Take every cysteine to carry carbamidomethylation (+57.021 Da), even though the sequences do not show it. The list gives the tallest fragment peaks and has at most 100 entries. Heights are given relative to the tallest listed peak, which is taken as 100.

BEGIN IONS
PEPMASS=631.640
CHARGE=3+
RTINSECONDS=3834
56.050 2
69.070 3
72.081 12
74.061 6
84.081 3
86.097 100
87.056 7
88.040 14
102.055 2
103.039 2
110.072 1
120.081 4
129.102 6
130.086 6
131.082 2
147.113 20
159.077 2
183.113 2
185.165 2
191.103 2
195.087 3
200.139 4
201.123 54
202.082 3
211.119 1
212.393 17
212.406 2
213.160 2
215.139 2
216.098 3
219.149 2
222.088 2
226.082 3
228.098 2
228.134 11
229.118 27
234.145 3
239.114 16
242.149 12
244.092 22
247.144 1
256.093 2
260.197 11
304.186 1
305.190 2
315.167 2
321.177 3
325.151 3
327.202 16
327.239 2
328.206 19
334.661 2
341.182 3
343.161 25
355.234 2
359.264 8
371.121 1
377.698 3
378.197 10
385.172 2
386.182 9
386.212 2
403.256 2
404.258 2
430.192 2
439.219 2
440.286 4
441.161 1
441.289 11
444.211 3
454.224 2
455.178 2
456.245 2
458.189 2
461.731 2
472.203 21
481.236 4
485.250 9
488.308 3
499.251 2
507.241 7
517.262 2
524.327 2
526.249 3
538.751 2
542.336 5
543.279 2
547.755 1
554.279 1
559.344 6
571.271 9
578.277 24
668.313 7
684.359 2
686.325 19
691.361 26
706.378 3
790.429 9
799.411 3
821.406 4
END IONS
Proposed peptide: THFVSNIDGTDM[+15.9949]AEVLK - 99%
Calculated monoisotopic mass: 1891.8986 Da
Explained intensity: 44%
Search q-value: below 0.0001
From protein: Glucose-6-phosphate isomerase (CNAG_03916, J9VJ43)
Stretches of unproven order: T1-H2, S5-N6, D8-G9
Identified fragments: 72.08 (imm V), 74.06 (y1 2+), 84.08 (imm K-NH3), 86.10 (imm L/I), 87.06 (imm N), 88.04 (imm D), 102.06 (imm E), 110.07 (imm H), 120.08 (imm F), 129.10 (y1-H2O), 130.09 (y1-NH3), 147.11 (y1), 211.12 (a2), 239.11 (b2), 260.20 (y2), 315.17 (SNI internal), 334.66 (b6-H2O 2+), 343.16 (NID internal), 359.26 (y3), 386.18 (b3), 430.19 (SNID internal), 461.73 (y8 2+), 481.24 (y9-H2O 2+), 485.25 (b4), 488.31 (y4), 538.75 (y10-H2O 2+), 547.76 (y10 2+), 559.34 (y5), 668.31 (b6-H2O), 686.33 (b6), 706.38 (y6), 799.41 (b7), 821.41 (y7)

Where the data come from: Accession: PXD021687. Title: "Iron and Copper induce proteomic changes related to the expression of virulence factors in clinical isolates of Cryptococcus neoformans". Origin (species): Cryptococcus neoformans VNI. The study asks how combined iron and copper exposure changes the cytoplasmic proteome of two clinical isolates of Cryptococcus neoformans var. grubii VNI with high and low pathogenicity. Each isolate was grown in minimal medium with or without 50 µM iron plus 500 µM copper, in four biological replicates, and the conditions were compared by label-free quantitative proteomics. Digested with trypsin. Which instrument? Q Exactive HF.